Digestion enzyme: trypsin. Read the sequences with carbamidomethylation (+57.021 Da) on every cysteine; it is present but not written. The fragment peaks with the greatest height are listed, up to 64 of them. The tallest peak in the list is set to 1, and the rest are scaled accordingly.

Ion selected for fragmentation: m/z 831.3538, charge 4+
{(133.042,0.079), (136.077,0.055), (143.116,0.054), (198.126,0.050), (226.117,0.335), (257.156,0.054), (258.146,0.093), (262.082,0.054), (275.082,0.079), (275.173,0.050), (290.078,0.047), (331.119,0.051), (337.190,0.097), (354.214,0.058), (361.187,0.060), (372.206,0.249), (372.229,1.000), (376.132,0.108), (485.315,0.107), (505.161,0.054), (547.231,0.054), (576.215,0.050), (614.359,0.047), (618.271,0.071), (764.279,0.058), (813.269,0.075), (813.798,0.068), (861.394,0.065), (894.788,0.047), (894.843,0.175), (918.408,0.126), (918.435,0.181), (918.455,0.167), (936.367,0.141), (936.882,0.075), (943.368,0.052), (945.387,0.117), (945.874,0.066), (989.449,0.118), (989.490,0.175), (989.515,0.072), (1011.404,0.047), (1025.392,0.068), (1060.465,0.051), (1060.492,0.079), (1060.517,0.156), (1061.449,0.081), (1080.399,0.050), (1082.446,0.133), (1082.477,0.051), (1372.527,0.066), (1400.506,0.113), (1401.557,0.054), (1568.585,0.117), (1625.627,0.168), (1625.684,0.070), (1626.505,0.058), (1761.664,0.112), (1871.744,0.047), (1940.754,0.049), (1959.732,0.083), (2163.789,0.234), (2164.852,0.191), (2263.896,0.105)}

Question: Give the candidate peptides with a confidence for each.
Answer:
1. AVCCSDHLHCCPAGYTCNVAAGSCEIPQK [0.99]

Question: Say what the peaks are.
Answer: 133.042 = imm C(cam), 136.077 = imm Y, 143.116 = a2, 198.126 = int PQ-CO, 226.117 = int PQ, 258.146 = y2-NH3, 275.082 = int CN, 275.173 = y2, 290.078 = int CE, 354.214 = y3-H2O, 372.229 = y3, 376.132 = int TCN, 485.315 = y4, 614.359 = y5, 861.394 = y7, 894.843 = b15^2+, 918.435 = y8, 936.367 = b16-H2O^2+, 936.882 = b16-H2O^2+ 13C, 943.368 = b8, 945.387 = b16^2+, 945.874 = b16^2+ 13C, 989.490 = y9, 1025.392 = b17^2+, 1060.517 = y10, 1080.399 = b9, 1082.446 = b18^2+, 1372.527 = a11, 1400.506 = b11, 1568.585 = b13, 1625.627 = b14, 1871.744 = b16-H2O, 2163.789 = b18

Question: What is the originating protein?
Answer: Granulin L homeolog precursor (grn.L, Q802C1), residues 834 to 862.